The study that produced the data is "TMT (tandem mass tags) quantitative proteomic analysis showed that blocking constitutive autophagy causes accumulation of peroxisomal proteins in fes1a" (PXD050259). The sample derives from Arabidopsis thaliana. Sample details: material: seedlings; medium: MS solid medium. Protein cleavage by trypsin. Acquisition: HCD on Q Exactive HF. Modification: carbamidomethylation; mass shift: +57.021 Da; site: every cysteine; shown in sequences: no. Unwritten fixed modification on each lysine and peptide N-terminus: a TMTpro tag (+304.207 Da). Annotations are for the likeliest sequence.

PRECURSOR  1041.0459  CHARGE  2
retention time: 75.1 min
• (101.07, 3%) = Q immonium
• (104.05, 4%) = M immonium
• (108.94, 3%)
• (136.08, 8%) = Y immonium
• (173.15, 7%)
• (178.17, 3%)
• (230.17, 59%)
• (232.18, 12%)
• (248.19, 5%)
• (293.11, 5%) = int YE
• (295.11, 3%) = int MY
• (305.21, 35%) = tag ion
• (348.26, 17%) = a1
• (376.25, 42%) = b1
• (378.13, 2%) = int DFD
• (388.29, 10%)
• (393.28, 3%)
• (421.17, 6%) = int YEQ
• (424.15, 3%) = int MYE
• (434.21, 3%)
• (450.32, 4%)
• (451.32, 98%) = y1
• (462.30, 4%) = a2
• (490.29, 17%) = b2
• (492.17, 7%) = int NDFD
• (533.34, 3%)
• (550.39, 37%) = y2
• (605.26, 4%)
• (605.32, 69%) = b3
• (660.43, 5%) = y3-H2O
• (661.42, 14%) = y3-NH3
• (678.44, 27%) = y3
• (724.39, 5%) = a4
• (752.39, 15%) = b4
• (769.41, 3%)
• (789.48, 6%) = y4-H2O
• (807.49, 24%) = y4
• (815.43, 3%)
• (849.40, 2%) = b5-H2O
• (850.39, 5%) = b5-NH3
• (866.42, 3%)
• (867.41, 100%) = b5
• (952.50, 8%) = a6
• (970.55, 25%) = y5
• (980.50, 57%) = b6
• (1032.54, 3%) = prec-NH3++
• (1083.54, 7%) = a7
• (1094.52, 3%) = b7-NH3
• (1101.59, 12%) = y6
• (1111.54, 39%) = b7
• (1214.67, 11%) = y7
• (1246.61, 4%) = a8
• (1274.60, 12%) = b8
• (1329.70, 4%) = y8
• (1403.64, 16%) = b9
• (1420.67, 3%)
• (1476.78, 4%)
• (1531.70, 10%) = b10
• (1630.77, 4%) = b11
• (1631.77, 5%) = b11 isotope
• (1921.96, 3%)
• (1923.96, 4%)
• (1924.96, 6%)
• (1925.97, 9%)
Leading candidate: ANDFDLMYEQVK [confident]
Mods: only the fixed ones; Precursor error: -1.1 ppm; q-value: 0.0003; Protein match: Phosphoribulokinase, chloroplastic (At1g32060, P25697); Location: 124-135; Species: Arabidopsis thaliana; Residues the ladder does not order: none